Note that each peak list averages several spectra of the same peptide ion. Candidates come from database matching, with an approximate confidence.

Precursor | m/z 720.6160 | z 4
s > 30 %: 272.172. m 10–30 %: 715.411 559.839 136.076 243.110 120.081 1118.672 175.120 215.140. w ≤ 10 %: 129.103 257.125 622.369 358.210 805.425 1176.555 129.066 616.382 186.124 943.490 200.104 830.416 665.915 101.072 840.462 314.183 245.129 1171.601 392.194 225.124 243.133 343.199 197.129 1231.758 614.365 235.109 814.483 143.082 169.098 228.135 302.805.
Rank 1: GANVTSDKGIIDFLN[Deamidated]QYEEAVKVDPR
Match confidence: high
Molecular formula: C126H199N33O44 | Theoretical neutral mass: 2878.4349 Da | Intensity explained: 51% | Residues whose order the peaks leave open: G1-A2, V4-I10, I11-D12, F13-V21, K22-D24
What each peak is: 175.120 y1+, 272.172 y2+, 614.365 y5+, 129.066 b2+, 243.110 b3+, 943.490 b10+, 1171.601 b12+, 101.072 a2+, 186.124 internal KG, 343.199 internal KVD, 120.081 immonium F, 136.076 immonium Y

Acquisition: The sample is from Escherichia coli. The peptide ions were fragmented by HCD.